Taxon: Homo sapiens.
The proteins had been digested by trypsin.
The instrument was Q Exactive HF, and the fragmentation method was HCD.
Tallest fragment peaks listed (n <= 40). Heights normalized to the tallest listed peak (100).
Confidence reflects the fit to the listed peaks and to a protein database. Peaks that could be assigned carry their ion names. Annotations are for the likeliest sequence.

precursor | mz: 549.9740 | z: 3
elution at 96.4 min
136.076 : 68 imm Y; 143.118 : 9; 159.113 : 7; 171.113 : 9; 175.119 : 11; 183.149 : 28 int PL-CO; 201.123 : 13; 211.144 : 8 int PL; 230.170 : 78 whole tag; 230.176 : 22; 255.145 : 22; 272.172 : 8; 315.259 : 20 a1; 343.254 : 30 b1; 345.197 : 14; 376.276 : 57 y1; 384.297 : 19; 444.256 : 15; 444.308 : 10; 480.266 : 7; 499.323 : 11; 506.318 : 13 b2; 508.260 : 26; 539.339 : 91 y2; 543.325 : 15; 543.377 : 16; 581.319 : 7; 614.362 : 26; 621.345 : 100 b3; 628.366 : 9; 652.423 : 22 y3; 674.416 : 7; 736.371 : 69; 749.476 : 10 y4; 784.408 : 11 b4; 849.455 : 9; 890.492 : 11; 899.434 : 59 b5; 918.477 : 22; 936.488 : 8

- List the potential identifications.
  1) (+229.16)-IYDYDPLYK(+229.16) - confident
Probable co-eluting peptide: (+229.16)-DYIDISVAVATPR, charge 3, m/z 550.31; its peaks: 175.119 -> y1 | 272.172 -> y2 | 444.256 -> y4 | 508.260 -> b2 | 543.325 -> y5 | 614.362 -> y6 | 736.371 -> b4 | 849.455 -> b5 | 936.488 -> b6